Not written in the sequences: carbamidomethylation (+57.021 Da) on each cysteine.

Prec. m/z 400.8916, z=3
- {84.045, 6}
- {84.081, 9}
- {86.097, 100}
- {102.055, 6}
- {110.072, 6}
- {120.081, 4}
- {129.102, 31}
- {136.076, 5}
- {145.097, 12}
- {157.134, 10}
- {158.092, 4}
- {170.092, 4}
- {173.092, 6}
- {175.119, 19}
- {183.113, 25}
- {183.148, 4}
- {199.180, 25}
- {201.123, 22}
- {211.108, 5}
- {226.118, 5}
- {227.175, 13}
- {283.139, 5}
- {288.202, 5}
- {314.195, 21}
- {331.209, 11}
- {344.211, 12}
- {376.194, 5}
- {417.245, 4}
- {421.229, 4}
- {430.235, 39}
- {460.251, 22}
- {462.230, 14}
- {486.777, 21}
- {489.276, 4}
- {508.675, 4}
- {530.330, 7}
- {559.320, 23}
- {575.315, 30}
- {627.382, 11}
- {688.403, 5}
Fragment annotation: {"175.12": "y1", "331.21": "y3", "460.25": "y4", "559.32": "y5", "344.21": "y6²⁺", "430.24": "y8²⁺", "486.78": "y9²⁺", "158.09": "y1-NH3", "421.23": "y8-H2O²⁺", "211.11": "b2-H2O", "102.06": "a1", "201.12": "a2", "84.05": "immonium E-H2O", "84.08": "immonium K-NH3", "86.10": "immonium L/I"}
Assignment: EVLGDKVEGVR (0.99)
Elemental formula: C51H89N15O18; Matched intensity: 54%; Cleavages seen: 7 of 10; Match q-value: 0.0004; Protein's organism: Giardia intestinalis; Observed mass: 1199.653 Da; Order not shown by the fragments: E1-V2, G4-D5, G9-V10

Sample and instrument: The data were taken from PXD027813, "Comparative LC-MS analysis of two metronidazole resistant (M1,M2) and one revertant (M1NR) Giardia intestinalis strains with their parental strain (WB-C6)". The specimen is from Giardia lamblia ATCC 50803. Conditions of this sample: material: trophozoite cells; medium: TYI-S-33; strain: WB-C6; genotype: parental, metronidazole sensitive. The sample was digested using trypsin. Spectra were recorded on Q Exactive Plus using HCD fragmentation.